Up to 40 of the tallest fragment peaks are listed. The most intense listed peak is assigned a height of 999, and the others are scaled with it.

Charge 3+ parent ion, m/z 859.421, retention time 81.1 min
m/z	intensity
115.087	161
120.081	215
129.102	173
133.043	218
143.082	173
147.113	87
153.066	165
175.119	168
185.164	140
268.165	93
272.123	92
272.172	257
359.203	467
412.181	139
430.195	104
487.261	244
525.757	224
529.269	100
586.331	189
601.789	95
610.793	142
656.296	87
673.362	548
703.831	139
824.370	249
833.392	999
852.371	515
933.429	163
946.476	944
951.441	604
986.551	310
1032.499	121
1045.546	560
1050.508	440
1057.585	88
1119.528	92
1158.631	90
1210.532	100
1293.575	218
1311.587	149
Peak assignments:
mz,ion
833.392,y7
946.476,y8
1045.546,y9
673.362,y6
359.203,y3
272.172,y2
487.261,y4
133.043,imm(C(cam))
586.331,y5
143.082,a1
175.119,y1
1158.631,y10
Top candidate: [Acetyl]-QLADGSMDVVVC[Carbamidomethyl]TLVLC[Carbamidomethyl]SVQSPR, 0.90
Molecular formula: C107H182N30O37S3
Intensity explained: 48%
Backbone bonds with an ion: 10 of 22
From protein: Thiol S-methyltransferase TMT1B (TMT1B, Q6UX53)
Residues: 132-154
Protein's organism: Homo sapiens
Neutral mass: 2575.241 Da

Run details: Sample organism: Homo sapiens. Sample conditions: material: liver tissue; method: LC-MS/MS, Q Exactive HF. Digestion of the proteins employed trypsin. Precursors were fragmented using HCD.